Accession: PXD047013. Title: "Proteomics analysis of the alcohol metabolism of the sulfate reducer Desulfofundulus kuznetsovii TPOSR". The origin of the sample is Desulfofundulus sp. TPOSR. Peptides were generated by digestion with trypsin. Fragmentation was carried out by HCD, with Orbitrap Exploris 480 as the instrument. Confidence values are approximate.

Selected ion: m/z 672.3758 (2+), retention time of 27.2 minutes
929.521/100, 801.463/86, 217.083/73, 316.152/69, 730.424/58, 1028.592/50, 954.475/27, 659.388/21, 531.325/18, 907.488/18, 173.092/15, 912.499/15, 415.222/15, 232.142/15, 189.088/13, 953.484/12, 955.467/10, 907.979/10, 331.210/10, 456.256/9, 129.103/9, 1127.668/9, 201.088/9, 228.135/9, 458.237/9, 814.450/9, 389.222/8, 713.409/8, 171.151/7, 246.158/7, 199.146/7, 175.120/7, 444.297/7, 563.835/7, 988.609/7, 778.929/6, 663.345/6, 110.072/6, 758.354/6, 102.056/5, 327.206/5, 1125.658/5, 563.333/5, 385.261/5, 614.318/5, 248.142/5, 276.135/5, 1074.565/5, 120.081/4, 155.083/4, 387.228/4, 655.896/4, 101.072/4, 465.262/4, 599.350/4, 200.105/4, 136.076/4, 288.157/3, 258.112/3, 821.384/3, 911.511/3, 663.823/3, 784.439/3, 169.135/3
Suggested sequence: SEVVQAAQSLVGR
Confidence: 0.90
Calculated mass: 1342.7205 Da
Explained intensity: 72%
Cleavages seen: 11 of 12
Identified fragments: y9+ (929.521), y8+ (801.463), b2+ (217.083), b3+ (316.152), y7+ (730.424), y10+ (1028.592), y6+ (659.388), y5+ (531.325), y9-NH3+ (912.499), b4+ (415.222), y2+ (232.142), a2+ (189.088), y3+ (331.210), y9-H2O++ (456.256), y11+ (1127.668), internal-VQ (228.135), internal-VV-CO (171.151), internal-VV (199.146), y1+ (175.120), y4+ (444.297), Imm-E (102.056), internal-VVQ (327.206), b6+ (614.318), a4+ (387.228), Imm-Q (101.072), y9++ (465.262), internal-QA (200.105), a3+ (288.157), y9-H2O+ (911.511), y8-NH3+ (784.439)